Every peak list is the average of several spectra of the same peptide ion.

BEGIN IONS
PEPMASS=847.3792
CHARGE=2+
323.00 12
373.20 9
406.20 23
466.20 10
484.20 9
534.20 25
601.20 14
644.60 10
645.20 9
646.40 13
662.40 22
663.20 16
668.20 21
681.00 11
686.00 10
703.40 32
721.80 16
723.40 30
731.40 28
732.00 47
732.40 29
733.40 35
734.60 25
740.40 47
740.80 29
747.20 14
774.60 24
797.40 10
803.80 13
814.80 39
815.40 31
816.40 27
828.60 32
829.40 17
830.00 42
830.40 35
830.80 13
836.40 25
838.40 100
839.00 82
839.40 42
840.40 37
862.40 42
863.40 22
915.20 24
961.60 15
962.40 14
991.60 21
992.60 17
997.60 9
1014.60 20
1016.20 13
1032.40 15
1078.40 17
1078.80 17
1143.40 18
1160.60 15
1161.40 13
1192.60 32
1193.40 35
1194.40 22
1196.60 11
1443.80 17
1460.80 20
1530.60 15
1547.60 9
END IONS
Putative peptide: DVGTENSEEAQQTASK - almost certain, 99%
Cleavages seen: 11 of 15 | Residues the ladder does not order: D1-V2, G3-T4, T13-S15
Peak labels:
b4: 373.20
y4: 406.20
b5-H2O: 484.20
y5: 534.20
y6: 662.40
b7: 703.40
y7: 733.40
y14++: 740.40
precursor-H2O++: 838.40
y8: 862.40
y8 isotope: 863.40
y9: 991.60
y9 isotope: 992.60
b10: 1032.40
y10: 1078.40
b11-NH3: 1143.40
b11: 1160.60
b11 isotope: 1161.40
y11: 1192.60
b15-NH3: 1530.60
b15: 1547.60

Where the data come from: In terms of species, the sample is from Danio rerio. Fragmented by CID. Fragment tolerance: 0.5 m/z.